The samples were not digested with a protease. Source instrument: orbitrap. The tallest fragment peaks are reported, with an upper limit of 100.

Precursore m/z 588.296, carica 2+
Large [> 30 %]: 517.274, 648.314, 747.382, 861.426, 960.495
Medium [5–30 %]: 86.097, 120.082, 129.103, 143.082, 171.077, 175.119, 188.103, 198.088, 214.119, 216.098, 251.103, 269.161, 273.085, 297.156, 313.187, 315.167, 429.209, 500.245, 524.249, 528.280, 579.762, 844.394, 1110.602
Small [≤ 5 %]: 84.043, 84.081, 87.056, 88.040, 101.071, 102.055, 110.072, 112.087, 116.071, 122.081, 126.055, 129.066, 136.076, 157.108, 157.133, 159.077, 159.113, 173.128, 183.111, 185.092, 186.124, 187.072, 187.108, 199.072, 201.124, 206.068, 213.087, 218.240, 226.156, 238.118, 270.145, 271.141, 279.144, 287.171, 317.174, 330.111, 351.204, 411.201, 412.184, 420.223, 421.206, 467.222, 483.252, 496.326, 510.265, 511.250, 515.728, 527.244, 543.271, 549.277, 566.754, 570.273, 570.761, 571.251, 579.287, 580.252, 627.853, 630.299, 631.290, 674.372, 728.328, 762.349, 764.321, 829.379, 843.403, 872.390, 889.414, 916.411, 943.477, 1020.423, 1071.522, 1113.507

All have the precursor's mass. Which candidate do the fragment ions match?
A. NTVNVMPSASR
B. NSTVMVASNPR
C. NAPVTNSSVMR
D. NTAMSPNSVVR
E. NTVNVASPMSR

Answer: A

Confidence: secure, 99%
What each peak is:
y1 175.12
y4 420.22
y5 517.27
y6 648.31
y7 747.38
y8 861.43
y9 960.50
b2 216.10
b3 315.17
b4 429.21
b5 528.28
b8 843.40
y1-H2O 157.11
y5-NH3 500.25
y6-H2O 630.30
y6-NH3 631.29
y8-NH3 844.39
b2-H2O 198.09
b2-NH3 199.07
b3-H2O 297.16
b4-H2O 411.20
b4-NH3 412.18
b5-H2O 510.27
b5-NH3 511.25
a1 87.06
a2 188.10
a3 287.17
precursor-H2O++ 579.29
SA internal 159.08
TV-CO internal 173.13
TV-H2O internal 183.11
PS internal 185.09
VN-CO internal 186.12
TV internal 201.12
VN internal 214.12
VNV internal 313.19
imm R-NH3 112.09